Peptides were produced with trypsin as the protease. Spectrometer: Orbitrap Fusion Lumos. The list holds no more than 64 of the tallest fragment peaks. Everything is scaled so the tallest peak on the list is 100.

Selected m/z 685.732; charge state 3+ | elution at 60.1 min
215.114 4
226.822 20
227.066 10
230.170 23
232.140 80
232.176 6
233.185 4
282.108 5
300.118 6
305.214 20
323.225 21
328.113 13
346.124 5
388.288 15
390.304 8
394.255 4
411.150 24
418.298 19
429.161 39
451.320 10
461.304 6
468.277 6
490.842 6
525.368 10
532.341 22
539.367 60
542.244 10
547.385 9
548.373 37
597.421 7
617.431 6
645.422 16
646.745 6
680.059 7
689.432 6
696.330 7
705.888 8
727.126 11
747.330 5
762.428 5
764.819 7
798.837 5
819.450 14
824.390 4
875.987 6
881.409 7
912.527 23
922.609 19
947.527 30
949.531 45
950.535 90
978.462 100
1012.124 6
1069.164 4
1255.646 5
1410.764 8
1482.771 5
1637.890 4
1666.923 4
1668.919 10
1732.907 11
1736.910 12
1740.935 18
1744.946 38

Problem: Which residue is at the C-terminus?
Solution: Arginine, written R.

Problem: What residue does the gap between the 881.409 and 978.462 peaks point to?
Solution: The gap is 97.053, which matches proline (P), residue mass 97.053.

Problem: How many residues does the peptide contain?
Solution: Number of residues: 13.

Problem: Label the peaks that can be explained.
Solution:
- 215.114: y2-NH3
- 232.140: y2
- 305.214: whole tag
- 390.304: a1
- 418.298: b1
- 532.341: b2
- 539.367: b4²⁺
- 617.431: a3
- 645.422: b3
- 680.059: precursor-NH3³⁺
- 696.330: y6
- 705.888: y10²⁺
- 762.428: y11²⁺
- 819.450: y12²⁺
- 824.390: y7
- 881.409: y8
- 912.527: b11²⁺
- 978.462: y9
- 1410.764: y10
- 1637.890: y12

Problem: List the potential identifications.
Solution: (tmtpro)-LNIK(tmtpro)PGQTTFDGR [99%]

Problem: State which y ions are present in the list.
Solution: y2, y6, y7, y8, y9, y10, y11 and y12.

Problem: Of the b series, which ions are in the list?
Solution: b1, b2, b3, b4 and b11.

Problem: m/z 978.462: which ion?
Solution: m/z 978.462 is assigned as y9, that is, the last 9 residues (PGQTTFDGR), charge 1+.